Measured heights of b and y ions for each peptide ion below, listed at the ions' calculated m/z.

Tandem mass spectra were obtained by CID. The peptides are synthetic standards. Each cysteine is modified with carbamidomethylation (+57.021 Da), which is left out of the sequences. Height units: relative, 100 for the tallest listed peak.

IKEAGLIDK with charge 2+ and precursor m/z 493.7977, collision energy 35
[147.113,2] y1
[242.186,15] b2
[262.140,5] y2
[371.229,10] b3
[375.224,5] y3
[420.745,1] b8++
[437.256,49] y8++
[442.266,5] b4
[545.329,10] y5
[612.372,4] b6
[616.366,24] y6
[725.456,6] b7
[745.409,100] y7
[840.483,9] b8
[873.504,4] y8

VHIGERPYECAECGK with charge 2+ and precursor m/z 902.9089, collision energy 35
[350.219,17] b3
[364.165,30] y3
[407.240,2] b4
[493.208,12] y4
[508.694,3] y8++
[536.283,13] b5
[541.275,3] b9++
[564.245,11] y5
[621.290,5] b10++
[635.271,2] y10++
[656.809,14] b11++
[692.384,33] b6
[721.330,38] b12++
[724.275,32] y6
[728.303,8] y12++
[784.845,99] y13++
[789.437,7] b7
[801.345,35] b13++
[829.856,26] b14++
[853.318,49] y7
[952.500,13] b8
[1016.381,3] y8
[1081.542,61] b9
[1113.434,51] y9
[1241.573,14] b10
[1269.535,24] y10
[1312.610,33] b11
[1398.578,4] y11
[1441.653,100] b12
[1455.599,48] y12
[1568.683,30] y13
[1601.683,8] b13
[1658.705,5] b14

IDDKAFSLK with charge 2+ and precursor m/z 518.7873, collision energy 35
[229.118,6] b2
[260.197,1] y2
[344.145,4] b3
[347.229,12] y3
[404.732,100] y7++
[462.245,34] y8++
[472.240,2] b4
[494.297,8] y4
[543.277,3] b5
[565.334,20] y5
[690.346,4] b6
[693.429,9] y6
[777.378,3] b7
[808.456,20] y7
[890.462,9] b8
[923.483,10] y8

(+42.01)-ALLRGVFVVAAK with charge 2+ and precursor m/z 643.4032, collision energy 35
[218.150,9] y2
[227.139,3] b2
[289.187,25] y3
[326.711,1] b6++
[340.223,2] b3
[388.255,16] y4
[400.245,12] b7++
[449.779,35] b8++
[473.795,1] y9++
[487.324,6] y5
[496.324,10] b4
[499.313,29] b9++
[530.337,1] y10++
[534.832,6] b10++
[553.346,2] b5
[634.392,19] y6
[652.414,18] b6
[790.482,13] y8
[799.482,45] b7
[898.551,100] b8
[946.583,1] y9
[997.619,62] b9
[1068.656,56] b10
[1139.693,57] b11

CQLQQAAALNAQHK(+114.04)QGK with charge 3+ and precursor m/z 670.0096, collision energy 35
[289.096,12] b2
[332.193,1] y3
[356.198,2] y5++
[402.181,9] b3
[455.746,3] y7++
[512.768,6] y8++
[530.239,7] b4
[569.310,8] y9++
[574.331,8] y4
[604.828,15] y10++
[640.347,22] y11++
[658.298,54] b5
[675.865,5] y12++
[711.390,7] y5
[717.849,2] b13++
[729.335,2] b6
[739.895,33] y13++
[800.372,4] b7
[803.924,38] y14++
[839.448,7] y6
[860.466,100] y15++
[871.409,8] b8
[902.947,2] b15++
[910.485,4] y7
[924.495,4] y16++
[931.458,4] b16++
[984.493,1] b9
[1024.528,5] y8
[1137.612,1] y9
[1208.649,1] y10

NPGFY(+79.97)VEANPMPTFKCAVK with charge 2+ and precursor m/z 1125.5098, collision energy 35
[477.249,3] y4
[605.344,1] y5
[659.223,2] b5
[746.868,5] y13++
[752.412,4] y6
[758.291,3] b6
[853.460,2] y7
[887.333,3] b7
[917.917,4] y15++
[950.513,22] y8
[958.371,11] b8
[991.451,15] y16++
[1002.923,7] b17++
[1019.962,100] y17++
[1052.457,10] b18++
[1068.488,27] y18++
[1072.414,15] b9
[1081.553,5] y9
[1178.606,31] y10
[1292.649,11] y11
[1300.507,3] b11
[1363.686,7] y12
[1492.729,4] y13
[1591.797,2] y14
[1834.827,1] y15

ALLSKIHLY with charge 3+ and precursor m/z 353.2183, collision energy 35
[185.128,9] b2
[380.721,3] y6++
[437.263,100] y7++
[493.805,10] y8++

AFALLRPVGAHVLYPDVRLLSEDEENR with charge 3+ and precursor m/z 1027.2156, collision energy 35
[289.162,2] y2
[418.204,3] y3
[547.247,19] y4
[567.333,8] b11++
[616.867,3] b12++
[662.274,6] y5
[672.419,8] b6
[673.409,8] b13++
[680.347,100] y11++
[754.940,3] b14++
[786.387,4] y13++
[791.317,1] y6
[860.980,2] b16++
[868.540,2] b8
[878.349,4] y7
[924.460,3] y15++
[925.562,2] b9
[973.995,4] y16++
[988.565,5] b18++
[991.433,5] y8
[996.599,8] b10
[1101.649,3] b20++
[1104.517,7] y9
[1106.553,3] y19++
[1133.658,2] b11
[1204.614,17] y21++
[1209.686,7] b22++
[1232.726,2] b12
[1267.200,46] b23++
[1331.721,9] b24++
[1345.810,2] b13
[1359.686,2] y11
[1396.243,16] b25++
[1453.264,4] b26++
[1508.874,4] b14
[1720.953,41] b16

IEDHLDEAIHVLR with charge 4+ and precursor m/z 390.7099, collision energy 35
[175.119,2] y1
[243.134,4] b2
[248.114,1] b4++
[262.669,5] y4++
[288.203,2] y2
[354.729,3] y6++
[355.873,6] y9+++
[362.169,2] b6++
[401.560,7] y10+++
[419.251,5] y7++
[439.902,49] y11+++
[476.764,100] y8++
[482.916,83] y12+++
[495.220,3] b4
[524.330,3] y4
[533.306,4] y9++
[923.411,1] b8